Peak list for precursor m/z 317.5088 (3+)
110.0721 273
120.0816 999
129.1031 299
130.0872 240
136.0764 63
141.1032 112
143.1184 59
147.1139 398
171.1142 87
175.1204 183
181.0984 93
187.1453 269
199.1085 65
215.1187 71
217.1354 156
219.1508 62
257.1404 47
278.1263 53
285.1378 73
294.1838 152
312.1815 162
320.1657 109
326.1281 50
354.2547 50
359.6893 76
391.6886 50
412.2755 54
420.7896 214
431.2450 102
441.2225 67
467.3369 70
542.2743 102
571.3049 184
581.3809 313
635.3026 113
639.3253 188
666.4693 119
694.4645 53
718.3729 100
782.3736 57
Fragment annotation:
immonium H	110.0721
b6	639.3253
y1	175.1204
y2	312.1815
b3-H2O	294.1838
y5(2+)	320.1657
y4	542.2743
b2-H2O	181.0984
a2	171.1142
y3	441.2225
b2	199.1085
Suggested sequence: PTIPTEHR
Estimated confidence: high
Molecular formula: C41H67N13O13; Calculated monoisotopic mass: 949.4981 Da; Backbone bonds with an ion: 6 of 7; Neutral mass: 949.505 Da; Cleavage: one end was not made by the enzyme

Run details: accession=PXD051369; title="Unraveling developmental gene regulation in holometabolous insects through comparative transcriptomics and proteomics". Sample: Bombyx mori. The sample: material: whole animal; time: egg, freshly laid (white); stage: egg. Digestion protease: trypsin. Tandem mass spectra were obtained on Orbitrap Exploris 480 by means of HCD fragmentation.